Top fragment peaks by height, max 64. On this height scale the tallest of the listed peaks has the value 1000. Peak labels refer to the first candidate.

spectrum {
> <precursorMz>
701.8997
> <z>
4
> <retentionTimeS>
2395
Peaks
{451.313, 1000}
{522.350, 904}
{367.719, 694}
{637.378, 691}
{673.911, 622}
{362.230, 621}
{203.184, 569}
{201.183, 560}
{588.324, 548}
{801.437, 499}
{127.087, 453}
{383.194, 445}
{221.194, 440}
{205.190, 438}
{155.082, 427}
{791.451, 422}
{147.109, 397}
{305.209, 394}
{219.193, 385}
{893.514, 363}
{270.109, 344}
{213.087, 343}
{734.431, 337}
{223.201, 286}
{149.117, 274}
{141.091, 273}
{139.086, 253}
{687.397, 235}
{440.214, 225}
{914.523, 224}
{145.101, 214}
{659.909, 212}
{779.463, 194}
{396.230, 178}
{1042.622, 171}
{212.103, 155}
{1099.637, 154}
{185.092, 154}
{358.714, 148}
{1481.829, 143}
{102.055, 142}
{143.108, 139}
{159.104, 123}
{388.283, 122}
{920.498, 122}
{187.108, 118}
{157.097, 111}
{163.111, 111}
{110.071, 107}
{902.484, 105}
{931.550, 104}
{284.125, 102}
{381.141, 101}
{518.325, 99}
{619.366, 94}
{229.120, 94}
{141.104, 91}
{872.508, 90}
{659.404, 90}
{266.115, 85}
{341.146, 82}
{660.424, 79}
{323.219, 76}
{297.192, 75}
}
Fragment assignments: 451.313 y1; 522.350 y2; 637.378 y3; 734.431 y4; 367.719 y4^2; 791.451 y5; 396.230 y5^2; 920.498 y6; 362.230 b1; 588.324 b3; 687.397 b4; 801.437 b5; 914.523 b6; 673.911 b7^2; 779.463 b10^2; 893.514 b12^2; 619.366 y3-H2O; 358.714 y4-H2O^2; 902.484 y6-H2O; 127.087 int(GP-CO); 155.082 int(GP); 185.092 int(PD-CO); 212.103 int(GPG); 213.087 int(PD); 270.109 int(GPD); 284.125 int(EGP); 341.146 int(GPDA); 440.214 int(PEVN); 102.055 imm(E); 305.209 whole tag
Suggested sequence: [iTRAQ8plex]-GPEVNLK[iTRAQ8plex]GPGLDVEGPDAK[iTRAQ8plex]
Match confidence: confident
Molecular formula: C103[13C]21H206N31[15N]3O38; Calculated mass: 2803.5848 Da; Precursor error: -5.4 ppm; Bond coverage: 14 of 18; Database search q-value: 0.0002; Observed mass: 2803.570 Da; Order not shown by the fragments: P2-E3, G8-G10, L11-D12

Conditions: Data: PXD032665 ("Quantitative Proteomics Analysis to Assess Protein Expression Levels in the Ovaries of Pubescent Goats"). The sample was prepared from Capra hircus. Proteins were subjected to digestion with trypsin. Instrument for these spectra: Q Exactive HF.